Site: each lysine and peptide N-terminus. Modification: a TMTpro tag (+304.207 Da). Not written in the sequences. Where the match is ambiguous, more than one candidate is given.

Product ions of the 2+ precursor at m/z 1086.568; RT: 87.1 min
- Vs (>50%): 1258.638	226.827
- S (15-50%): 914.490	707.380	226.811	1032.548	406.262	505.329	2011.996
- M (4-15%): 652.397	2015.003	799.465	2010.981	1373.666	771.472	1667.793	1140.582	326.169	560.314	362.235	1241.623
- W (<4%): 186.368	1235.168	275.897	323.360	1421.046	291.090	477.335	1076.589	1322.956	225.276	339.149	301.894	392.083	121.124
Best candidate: TVFFDPEPIDFSQAVR
Est. probability: 0.99
Modifications: only the fixed ones | Formula: C95[13C]7H151N21[15N]2O29 | Calculated monoisotopic mass: 2171.1224 Da | Bonds covered: 8 of 15 | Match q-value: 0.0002 | Protein: TonB-like protein (Bd0180, Q6MRB1) | Residues: 37-52 | Taxon: Bdellovibrio bacteriovorus | Neutral mass: 2171.121 Da
Fragment ions: 560.31 -> y5, 707.38 -> y6, 1032.55 -> y9, 1258.64 -> y11, 1373.67 -> y12, 1667.79 -> y14, 406.26 -> b1, 505.33 -> b2, 652.40 -> b3, 799.47 -> b4, 914.49 -> b5, 1140.58 -> b7, 1241.62 -> y11-NH3, 477.34 -> a2, 771.47 -> a4, 326.17 -> PID internal

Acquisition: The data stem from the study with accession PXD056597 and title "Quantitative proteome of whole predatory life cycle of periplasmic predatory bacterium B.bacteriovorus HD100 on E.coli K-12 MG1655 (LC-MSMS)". The sample is from Bdellovibrio bacteriovorus HD100. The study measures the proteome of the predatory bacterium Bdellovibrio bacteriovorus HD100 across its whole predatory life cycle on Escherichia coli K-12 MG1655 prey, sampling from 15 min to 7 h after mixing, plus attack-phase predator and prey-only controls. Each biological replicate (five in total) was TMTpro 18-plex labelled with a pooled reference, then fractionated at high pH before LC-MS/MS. Sample details: strain: HD100 and K-12 MG1655; material: cell pellet; genotype: wild type; medium: Ca/HEPES buffer. The peptides come from proteins digested with trypsin. Which instrument? Orbitrap Fusion Lumos.